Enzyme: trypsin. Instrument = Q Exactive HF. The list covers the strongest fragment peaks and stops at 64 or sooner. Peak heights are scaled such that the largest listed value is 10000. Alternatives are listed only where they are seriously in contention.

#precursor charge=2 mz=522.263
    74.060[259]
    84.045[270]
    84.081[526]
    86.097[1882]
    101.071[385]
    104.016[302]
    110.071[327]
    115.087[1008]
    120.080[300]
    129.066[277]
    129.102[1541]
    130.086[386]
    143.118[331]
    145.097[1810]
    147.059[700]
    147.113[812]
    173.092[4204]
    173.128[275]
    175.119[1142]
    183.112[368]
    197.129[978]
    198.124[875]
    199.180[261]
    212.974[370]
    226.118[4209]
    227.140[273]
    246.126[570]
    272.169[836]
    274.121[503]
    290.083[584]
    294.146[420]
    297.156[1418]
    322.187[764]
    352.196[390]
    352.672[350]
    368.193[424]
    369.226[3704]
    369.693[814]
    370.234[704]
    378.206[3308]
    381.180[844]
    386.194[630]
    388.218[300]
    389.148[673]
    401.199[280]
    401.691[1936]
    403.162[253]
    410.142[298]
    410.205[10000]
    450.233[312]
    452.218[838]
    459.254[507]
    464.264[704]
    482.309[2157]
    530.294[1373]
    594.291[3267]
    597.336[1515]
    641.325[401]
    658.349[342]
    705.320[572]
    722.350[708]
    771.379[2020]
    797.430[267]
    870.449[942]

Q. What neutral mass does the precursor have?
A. In daltons, 1042.511, from (m/z − 1.00728) × 2.

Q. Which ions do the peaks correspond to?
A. 147.113 y1; 294.146 y2; 381.180 y3; 452.218 y4; 594.291 y6; 722.350 y7; 410.205 y8^2+; 450.233 b4; 129.102 y1-18; 130.086 y1-17; 388.218 y4-64; 459.254 y5-64; 530.294 y6-64; 658.349 y7-64; 705.320 y7-17; 352.672 y7-18^2+; 378.206 y8-64^2+; 401.199 y8-18^2+; 401.691 y8-17^2+; 84.045 a1; 197.129 a2; 297.156 internal-PQA; 368.193 internal-PQAA; 84.081 immonium K-17; 86.097 immonium L/I; 101.071 immonium Q

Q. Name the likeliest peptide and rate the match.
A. (pyro)-QIPQAAASM(ox)K
How sure: 0.99
Probably co-isolated: TAVC(pam)DIPPR (2+), giving 173.092 b2; 175.119 y1; 272.169 y2; 369.226 y3; 482.309 y4; 597.336 y5; 771.379 y6; 870.449 y7